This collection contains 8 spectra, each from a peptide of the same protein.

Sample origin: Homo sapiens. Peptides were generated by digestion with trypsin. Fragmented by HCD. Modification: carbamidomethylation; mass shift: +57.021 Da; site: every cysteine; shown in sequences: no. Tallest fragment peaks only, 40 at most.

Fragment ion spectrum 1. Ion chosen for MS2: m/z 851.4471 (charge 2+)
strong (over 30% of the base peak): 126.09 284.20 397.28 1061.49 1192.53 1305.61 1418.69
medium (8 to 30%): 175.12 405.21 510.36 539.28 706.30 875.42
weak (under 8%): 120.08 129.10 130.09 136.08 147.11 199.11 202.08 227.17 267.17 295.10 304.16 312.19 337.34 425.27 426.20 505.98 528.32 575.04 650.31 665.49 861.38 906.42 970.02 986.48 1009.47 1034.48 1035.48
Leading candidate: [Acetyl]-LKLLMGENNLETER
Reliability: almost certain
Assignments: y1 (175.12) | internal LL (227.17) | b2-17 (267.17) | b2 (284.20) | y2 (304.16) | b3 (397.28) | y3 (405.21) | b4 (510.36) | y7 (875.42) | y9 (1061.49) | y10 (1192.53) | y11 (1305.61) | y12 (1418.69)

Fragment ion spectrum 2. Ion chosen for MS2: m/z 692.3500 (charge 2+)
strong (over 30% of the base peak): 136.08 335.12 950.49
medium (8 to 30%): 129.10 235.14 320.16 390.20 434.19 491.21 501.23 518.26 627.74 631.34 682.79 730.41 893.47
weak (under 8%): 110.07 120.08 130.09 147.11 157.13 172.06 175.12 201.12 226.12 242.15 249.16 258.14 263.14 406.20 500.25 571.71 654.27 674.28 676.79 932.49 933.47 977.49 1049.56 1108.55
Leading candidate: [Acetyl]-EYVGYVLQNEK
Reliability: highly likely
Assignments: y1-18 (129.10) | y1-17 (130.09) | imm(Y) (136.08) | y1 (147.11) | b1 (172.06) | internal YV-28 (235.14) | internal LQ (242.15) | y2-18 (258.14) | internal YV (263.14) | internal YVG (320.16) | b2 (335.12) | y3 (390.20) | a3 (406.20) | b3 (434.19) | b4 (491.21) | y4-18 (500.25) | y4-17 (501.23) | y4 (518.26) | y5 (631.34) | b5 (654.27) | y6 (730.41) | y7 (893.47) | y8-17 (933.47) | y8 (950.49) | y9 (1049.56)

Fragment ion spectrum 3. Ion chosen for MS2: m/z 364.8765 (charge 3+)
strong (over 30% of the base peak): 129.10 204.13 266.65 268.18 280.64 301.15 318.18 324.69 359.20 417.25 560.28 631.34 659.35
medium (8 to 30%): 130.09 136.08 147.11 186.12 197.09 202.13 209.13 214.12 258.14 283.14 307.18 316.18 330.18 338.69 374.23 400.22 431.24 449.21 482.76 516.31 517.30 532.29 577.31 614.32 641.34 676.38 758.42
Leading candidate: KRYEVVNGK
Reliability: almost certain
Assignments: y1-18 (129.10) | y1-17 (130.09) | imm(Y) (136.08) | y1 (147.11) | y2-18 (186.12) | y2 (204.13) | y4(2+) (209.13) | internal VN (214.12) | b2-17 (268.18) | b4-17(2+) (280.64) | y3-17 (301.15) | y3 (318.18) | b5-17(2+) (330.18) | b5(2+) (338.69) | precursor-17(3+) (359.20) | y4-17 (400.22) | y4 (417.25) | b3-17 (431.24) | y8(2+) (482.76) | y5 (516.31) | b4-17 (560.28) | b4 (577.31) | b5-17 (659.35) | b5 (676.38) | b6-17 (758.42)

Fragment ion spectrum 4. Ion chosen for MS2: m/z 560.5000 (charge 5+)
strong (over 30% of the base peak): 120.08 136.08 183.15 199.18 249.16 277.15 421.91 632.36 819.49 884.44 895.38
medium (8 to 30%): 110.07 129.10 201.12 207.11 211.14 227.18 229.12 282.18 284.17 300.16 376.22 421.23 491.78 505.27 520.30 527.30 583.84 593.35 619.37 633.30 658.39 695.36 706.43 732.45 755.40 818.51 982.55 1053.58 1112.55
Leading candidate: YIVEPLSKEEAEFPIAYSIVVHHK
Reliability: almost certain
Assignments: imm(H) (110.07) | imm(F) (120.08) | y1-18 (129.10) | imm(Y) (136.08) | internal PL-28 (183.15) | internal LS (201.12) | internal PL (211.14) | internal VE (229.12) | a2 (249.16) | b2 (277.15) | internal PIA (282.18) | y2 (284.17) | b3 (376.22) | y3 (421.23) | y11(3+) (421.91) | y8(2+) (491.78) | b4 (505.27) | y4 (520.30) | y9(2+) (527.30) | y10(2+) (583.84) | y5 (619.37) | y11(2+) (632.36) | y18(3+) (695.36) | y6 (732.45) | y7 (819.49) | y8 (982.55) | y9 (1053.58)

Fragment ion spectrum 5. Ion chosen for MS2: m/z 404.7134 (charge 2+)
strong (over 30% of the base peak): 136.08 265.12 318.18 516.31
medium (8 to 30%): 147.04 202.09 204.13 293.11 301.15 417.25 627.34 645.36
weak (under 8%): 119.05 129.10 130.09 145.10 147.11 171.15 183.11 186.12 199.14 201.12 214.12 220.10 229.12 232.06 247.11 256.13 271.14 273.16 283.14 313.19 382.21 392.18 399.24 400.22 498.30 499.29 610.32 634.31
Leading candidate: YEVVNGK
Reliability: almost certain
Assignments: y1-18 (129.10) | y1-17 (130.09) | imm(Y) (136.08) | y1 (147.11) | internal VV-28 (171.15) | y2-18 (186.12) | internal VV (199.14) | internal EV-28 (201.12) | y2 (204.13) | internal VN (214.12) | internal EV (229.12) | a2 (265.12) | internal VNG (271.14) | b2 (293.11) | y3-17 (301.15) | internal VVN (313.19) | y3 (318.18) | b3 (392.18) | y4-18 (399.24) | y4-17 (400.22) | y4 (417.25) | y5-17 (499.29) | y5 (516.31) | y6-18 (627.34) | y6 (645.36)

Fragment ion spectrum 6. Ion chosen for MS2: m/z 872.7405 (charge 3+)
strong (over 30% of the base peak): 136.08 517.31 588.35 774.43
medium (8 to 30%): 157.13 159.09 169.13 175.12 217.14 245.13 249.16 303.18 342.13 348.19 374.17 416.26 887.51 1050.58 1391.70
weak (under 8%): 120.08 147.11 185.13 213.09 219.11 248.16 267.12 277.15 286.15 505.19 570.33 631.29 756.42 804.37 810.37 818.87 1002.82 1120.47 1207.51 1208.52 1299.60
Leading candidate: LMEWAQDTYSPDEYLWATIQR
Reliability: almost certain
Assignments: imm(Y) (136.08) | imm(W) (159.09) | y1 (175.12) | internal PD (213.09) | a2 (217.14) | b2 (245.13) | internal YL-28 (249.16) | internal YL (277.15) | y2-17 (286.15) | y2 (303.18) | internal PDE (342.13) | b3 (374.17) | y3 (416.26) | internal PDEY (505.19) | y4 (517.31) | y5-18 (570.33) | y5 (588.35) | b5 (631.29) | y6-18 (756.42) | y6 (774.43) | y7 (887.51) | y8 (1050.58) | b9-18 (1120.47) | b10-18 (1207.51) | y11 (1391.70)

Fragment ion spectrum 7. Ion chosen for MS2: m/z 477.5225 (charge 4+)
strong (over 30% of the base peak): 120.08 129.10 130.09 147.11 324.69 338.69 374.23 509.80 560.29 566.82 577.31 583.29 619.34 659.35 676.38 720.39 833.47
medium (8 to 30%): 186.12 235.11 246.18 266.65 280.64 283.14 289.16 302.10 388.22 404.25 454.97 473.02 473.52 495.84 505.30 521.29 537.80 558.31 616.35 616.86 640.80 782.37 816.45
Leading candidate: KRYEVVNGKLTNTGTVK
Reliability: almost certain
Assignments: y1-18 (129.10) | y1-17 (130.09) | y1 (147.11) | internal GK (186.12) | y2 (246.18) | b4-17(2+) (280.64) | b4(2+) (289.16) | b5(2+) (338.69) | b6(2+) (388.22) | y4 (404.25) | precursor-18(4+) (473.02) | y5 (505.30) | y10(2+) (509.80) | b9(2+) (537.80) | y11-17(2+) (558.31) | b4-17 (560.29) | y11(2+) (566.82) | b4 (577.31) | y12(2+) (616.35) | y6 (619.34) | b5-17 (659.35) | b5 (676.38) | y7 (720.39) | y8-17 (816.45) | y8 (833.47)

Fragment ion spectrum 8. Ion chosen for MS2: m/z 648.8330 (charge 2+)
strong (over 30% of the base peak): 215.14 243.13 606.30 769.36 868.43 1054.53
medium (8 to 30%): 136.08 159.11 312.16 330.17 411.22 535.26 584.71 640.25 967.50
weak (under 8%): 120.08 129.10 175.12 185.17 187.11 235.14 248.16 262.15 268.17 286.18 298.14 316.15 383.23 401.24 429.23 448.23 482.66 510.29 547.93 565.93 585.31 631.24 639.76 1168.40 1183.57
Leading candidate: LESVVYASWSR
Reliability: almost certain
Assignments: imm(Y) (136.08) | internal SV-28 (159.11) | y1 (175.12) | internal SV (187.11) | a2 (215.14) | b2 (243.13) | y2 (262.15) | internal SVV-18 (268.17) | internal SVV (286.18) | internal ESV-18 (298.14) | b3-18 (312.16) | internal ESV (316.15) | b3 (330.17) | a4 (401.24) | b4-18 (411.22) | b4 (429.23) | y3 (448.23) | b5-18 (510.29) | y4 (535.26) | y5 (606.30) | y6 (769.36) | y7 (868.43) | y8 (967.50) | y9 (1054.53) | y10 (1183.57)

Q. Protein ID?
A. Beta-1,3-galactosyl-O-glycosyl-glycoprotein beta-1,6-N-acetylglucosaminyltransferase (GCNT1, Q02742).

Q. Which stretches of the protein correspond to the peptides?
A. YIVEPLSKEEAEFPIAYSIVVHHK (109-132), LESVVYASWSR (182-192), LKLLMGENNLETER (233-246), KRYEVVNGK (257-265), KRYEVVNGKLTNTGTVK (257-273), YEVVNGK (259-265), EYVGYVLQNEK (294-304), LMEWAQDTYSPDEYLWATIQR (308-328).

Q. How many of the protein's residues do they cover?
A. Together they cover 98 out of 428 residues (23%).